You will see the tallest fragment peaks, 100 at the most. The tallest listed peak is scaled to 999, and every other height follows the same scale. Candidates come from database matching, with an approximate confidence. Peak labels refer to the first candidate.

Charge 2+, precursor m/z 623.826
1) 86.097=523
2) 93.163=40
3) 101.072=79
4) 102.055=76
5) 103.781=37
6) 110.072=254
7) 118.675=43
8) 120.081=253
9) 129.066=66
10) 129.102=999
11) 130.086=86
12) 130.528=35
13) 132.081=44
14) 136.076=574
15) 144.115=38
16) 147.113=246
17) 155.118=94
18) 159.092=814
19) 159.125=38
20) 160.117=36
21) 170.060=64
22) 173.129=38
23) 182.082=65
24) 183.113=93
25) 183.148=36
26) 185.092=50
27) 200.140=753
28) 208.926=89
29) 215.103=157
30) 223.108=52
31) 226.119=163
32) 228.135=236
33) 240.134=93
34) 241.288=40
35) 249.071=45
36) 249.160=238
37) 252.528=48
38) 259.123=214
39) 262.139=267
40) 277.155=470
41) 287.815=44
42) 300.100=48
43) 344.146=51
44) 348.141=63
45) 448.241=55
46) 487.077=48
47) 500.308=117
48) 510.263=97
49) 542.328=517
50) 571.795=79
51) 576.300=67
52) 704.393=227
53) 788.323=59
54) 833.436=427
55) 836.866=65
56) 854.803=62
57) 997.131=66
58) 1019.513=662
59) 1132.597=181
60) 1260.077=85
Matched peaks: [(86.097, "imm L/I"), (101.072, "imm Q"), (102.055, "imm E"), (129.102, "y1-H2O"), (130.086, "y1-NH3"), (147.113, "y1"), (159.092, "imm W"), (200.140, "a2"), (215.103, "internal-VD"), (228.135, "b2"), (262.139, "y2"), (448.241, "y4"), (510.263, "y8++"), (576.300, "y5"), (704.393, "y6"), (833.436, "y7"), (1019.513, "y8"), (1132.597, "y9")]
Match: NLWEKQSVDK (99%)
PTMs: none
Matched intensity: 56%
Bond coverage: 8 of 9
Protein's organism: Homo sapiens
Observed mass: 1245.637 Da

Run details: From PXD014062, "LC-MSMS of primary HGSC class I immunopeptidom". Taxonomy: Homo sapiens. Sample details: material: ovarian tumor tissue; clinical group: high-grade serous ovarian carcinoma; extract: MHC class I immunoprecipitated peptides (W6/32). Take into account that no protease digestion was applied to these peptides. Run on Q Exactive HF.